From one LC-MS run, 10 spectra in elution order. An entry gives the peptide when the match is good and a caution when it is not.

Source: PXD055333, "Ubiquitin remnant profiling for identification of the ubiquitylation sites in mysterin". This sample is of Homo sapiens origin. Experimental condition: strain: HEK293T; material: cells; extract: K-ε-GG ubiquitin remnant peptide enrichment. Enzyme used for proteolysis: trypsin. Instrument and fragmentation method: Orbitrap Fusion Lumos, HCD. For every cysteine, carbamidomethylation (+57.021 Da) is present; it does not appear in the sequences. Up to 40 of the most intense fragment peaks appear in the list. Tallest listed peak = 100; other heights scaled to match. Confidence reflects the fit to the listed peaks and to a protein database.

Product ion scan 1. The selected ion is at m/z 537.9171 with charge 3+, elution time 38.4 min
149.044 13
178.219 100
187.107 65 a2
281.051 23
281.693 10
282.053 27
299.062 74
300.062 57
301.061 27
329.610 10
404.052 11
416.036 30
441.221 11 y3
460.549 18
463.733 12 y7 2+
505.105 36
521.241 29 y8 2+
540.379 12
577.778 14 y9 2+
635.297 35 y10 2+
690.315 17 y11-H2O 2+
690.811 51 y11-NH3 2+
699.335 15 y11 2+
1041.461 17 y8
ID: DVQDLDGGK[+114.0429]EHER
Match probability: 0.99

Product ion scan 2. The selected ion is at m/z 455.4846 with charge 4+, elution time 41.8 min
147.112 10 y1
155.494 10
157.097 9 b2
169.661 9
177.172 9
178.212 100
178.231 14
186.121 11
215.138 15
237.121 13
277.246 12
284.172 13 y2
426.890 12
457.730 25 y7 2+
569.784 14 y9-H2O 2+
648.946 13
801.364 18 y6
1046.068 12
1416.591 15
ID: VGK[+114.0429]TYELLNCDKHK
Match probability: 0.85

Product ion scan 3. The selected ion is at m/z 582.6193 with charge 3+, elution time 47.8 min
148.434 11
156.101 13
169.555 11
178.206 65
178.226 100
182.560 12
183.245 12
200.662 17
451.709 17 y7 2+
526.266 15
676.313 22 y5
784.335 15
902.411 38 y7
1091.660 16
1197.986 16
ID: VQK[+114.0429]LCTPENINCR
Match probability: 0.60

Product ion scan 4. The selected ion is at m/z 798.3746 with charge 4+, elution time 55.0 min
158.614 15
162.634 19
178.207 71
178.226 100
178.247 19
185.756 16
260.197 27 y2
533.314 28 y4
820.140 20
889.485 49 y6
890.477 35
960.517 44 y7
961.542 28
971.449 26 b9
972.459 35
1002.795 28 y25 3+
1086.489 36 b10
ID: AIAHYEQSADYYKGEESNSSANK[+114.0429]CLLK
Match probability: 0.80
Close rivals: AIAHYEQSADYYK[+114.0429]GEESNSSANKCLLK [0.10]
These differ only in where the modification sits.

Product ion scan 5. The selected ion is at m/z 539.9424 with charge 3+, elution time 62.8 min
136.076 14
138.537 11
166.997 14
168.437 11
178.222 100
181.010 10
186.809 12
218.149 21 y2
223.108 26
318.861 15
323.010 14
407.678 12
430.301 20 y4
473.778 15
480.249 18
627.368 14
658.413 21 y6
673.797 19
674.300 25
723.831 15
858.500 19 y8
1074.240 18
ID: WK[+114.0429]DTDEADLVLAK
Match probability: 0.90

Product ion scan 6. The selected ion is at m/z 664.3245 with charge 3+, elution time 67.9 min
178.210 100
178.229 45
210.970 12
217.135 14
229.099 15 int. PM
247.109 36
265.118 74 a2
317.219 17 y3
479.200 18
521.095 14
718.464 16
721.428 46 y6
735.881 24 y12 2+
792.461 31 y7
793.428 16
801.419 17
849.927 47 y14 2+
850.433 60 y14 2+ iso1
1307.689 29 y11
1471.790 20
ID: EYPMYSGEK[+114.0429]AYIQGLK
Match probability: 0.90

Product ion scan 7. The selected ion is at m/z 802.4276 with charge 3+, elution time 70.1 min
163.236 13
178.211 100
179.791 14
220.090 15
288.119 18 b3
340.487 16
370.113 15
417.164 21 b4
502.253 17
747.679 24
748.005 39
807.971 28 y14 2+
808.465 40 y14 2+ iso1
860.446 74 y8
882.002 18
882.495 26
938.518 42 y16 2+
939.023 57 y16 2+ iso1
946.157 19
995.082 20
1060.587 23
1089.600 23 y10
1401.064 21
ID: TGEEINFGK[+114.0429]LITKPSEGTTLR
Match probability: 0.85
Close rivals: TGEEINFGKLITK[+114.0429]PSEGTTLR [0.05]
These differ only in where the modification sits.

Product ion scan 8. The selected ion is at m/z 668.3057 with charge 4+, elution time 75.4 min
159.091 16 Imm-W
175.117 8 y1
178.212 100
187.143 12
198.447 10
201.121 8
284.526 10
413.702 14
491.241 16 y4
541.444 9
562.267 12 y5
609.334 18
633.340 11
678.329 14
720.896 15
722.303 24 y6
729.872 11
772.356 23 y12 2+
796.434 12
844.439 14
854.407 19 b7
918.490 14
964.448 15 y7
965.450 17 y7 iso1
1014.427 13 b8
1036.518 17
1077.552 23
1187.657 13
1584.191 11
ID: DNRPQGWCLSDTYLK[+114.0429]CAMNAR
Match probability: 0.90

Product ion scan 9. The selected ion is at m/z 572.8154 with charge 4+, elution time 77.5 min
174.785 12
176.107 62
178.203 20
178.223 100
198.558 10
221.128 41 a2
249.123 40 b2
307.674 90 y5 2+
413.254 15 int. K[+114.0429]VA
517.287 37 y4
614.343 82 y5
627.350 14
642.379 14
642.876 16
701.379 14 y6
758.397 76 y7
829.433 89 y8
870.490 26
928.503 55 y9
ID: FTGLSKEELLK[+114.0429]VAGSPGWVR
Match probability: 0.45
Close rivals: FTGLSK[+114.0429]EELLKVAGSPGWVR [0.40]
These differ only in where the modification sits.

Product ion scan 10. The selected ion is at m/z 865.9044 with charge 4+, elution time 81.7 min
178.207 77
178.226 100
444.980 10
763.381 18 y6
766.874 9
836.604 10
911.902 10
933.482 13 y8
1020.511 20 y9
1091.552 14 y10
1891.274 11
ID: FEDVVNQSSPK[+114.0429]NCTVYCGGIASGLTDQLMR
Match probability: 0.60